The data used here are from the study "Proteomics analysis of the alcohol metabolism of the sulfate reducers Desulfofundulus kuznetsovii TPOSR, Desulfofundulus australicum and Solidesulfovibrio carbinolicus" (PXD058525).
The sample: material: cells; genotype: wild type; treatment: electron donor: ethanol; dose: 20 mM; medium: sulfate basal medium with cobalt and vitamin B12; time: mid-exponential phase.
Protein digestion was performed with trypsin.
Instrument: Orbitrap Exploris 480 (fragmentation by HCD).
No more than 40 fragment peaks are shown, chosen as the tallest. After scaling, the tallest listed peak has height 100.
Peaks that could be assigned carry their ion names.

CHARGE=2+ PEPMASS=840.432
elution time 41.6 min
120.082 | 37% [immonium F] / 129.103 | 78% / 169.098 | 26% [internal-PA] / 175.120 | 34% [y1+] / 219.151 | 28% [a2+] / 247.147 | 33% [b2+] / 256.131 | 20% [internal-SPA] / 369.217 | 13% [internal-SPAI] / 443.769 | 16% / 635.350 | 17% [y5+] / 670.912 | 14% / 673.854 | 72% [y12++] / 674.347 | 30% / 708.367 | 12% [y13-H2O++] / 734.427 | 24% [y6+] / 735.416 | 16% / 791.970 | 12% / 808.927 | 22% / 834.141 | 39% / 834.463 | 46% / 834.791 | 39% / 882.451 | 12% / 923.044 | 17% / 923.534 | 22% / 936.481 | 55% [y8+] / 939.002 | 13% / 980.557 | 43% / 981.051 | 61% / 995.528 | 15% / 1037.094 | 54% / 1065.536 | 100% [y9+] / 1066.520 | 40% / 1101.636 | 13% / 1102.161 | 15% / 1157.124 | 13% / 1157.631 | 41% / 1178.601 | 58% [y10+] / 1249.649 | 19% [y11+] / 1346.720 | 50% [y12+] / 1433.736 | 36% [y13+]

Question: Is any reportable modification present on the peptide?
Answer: Negative.

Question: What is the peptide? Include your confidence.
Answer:
* VFSPAIESDVFEALR (0.90)

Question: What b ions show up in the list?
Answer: b2.

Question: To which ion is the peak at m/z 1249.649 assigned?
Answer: Peak at m/z 1249.649, assigned y11+: the last 11 residues (AIESDVFEALR), charge 1+.

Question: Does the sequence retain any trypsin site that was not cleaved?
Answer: No, none.

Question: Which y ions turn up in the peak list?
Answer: y1, y5, y6, y8, y9, y10, y11, y12 and y13.